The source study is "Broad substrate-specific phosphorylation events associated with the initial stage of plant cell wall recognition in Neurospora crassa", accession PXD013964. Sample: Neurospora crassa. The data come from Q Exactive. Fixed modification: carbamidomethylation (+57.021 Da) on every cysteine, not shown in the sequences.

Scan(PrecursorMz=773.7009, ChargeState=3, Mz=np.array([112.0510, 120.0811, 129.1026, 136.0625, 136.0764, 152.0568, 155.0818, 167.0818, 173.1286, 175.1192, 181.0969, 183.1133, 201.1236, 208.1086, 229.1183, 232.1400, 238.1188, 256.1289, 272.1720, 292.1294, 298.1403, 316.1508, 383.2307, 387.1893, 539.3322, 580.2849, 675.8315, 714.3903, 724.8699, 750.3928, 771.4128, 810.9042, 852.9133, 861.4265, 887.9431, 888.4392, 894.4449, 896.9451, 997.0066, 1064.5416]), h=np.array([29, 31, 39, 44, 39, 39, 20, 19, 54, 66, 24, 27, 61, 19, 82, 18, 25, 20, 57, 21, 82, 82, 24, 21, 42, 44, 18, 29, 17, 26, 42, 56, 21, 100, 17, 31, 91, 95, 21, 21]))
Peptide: not identified
Precursor neutral mass: 2318.081 Da